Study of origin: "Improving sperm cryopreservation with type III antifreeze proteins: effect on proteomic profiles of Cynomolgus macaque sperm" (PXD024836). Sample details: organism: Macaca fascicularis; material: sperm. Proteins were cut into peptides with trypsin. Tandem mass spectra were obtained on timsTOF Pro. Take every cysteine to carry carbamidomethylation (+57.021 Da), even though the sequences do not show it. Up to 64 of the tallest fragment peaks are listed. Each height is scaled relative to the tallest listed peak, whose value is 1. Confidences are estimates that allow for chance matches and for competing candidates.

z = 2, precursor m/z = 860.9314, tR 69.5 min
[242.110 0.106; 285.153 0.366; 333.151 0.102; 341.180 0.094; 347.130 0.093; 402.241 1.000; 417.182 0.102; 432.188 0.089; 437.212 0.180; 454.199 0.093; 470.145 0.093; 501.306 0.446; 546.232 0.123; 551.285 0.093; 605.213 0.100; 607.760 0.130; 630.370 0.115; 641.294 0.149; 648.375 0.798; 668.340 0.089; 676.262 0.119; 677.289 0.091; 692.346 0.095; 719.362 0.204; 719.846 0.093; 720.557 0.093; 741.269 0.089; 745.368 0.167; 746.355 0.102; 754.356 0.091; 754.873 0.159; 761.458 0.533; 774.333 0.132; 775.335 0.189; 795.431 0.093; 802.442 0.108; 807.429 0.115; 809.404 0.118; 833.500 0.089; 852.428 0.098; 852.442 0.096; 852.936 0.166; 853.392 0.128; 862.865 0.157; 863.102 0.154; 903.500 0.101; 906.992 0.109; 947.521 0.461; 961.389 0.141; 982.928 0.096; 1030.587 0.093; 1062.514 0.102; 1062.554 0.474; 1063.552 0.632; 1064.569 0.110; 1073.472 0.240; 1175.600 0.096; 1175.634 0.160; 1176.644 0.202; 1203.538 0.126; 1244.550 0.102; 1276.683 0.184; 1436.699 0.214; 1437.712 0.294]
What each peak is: 402.241 y3 +LNR, 501.306 y4 +V, 648.375 y5 +F, 761.458 y6 +L, 947.521 y8 +DA, 1062.554 y9 +D, 1175.634 y10 +L, 1276.683 y11 +T, 1436.699 y12 +C, 285.153 b3 +NVA, 546.232 b5 +CT, 774.333 b7 +LD, 1073.472 b10 +DAL, 745.368 y13-H2O^2, 641.294 b6-H2O, 1203.538 b11-NH3, 852.428 prec-NH3^2, 432.188 int(VACT), 852.936 prec-NH3^2 iso1, 1176.644 y10 iso1, 1437.712 y12 iso1
Proposed sequence: NVACTLDDALFVLNR [high]
Molecular formula: C74H121N21O24S
Matched intensity: 55%
Bonds covered: 9 of 14
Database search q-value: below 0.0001
Order taken from the database: N1-A3, D8-A9, L13-R15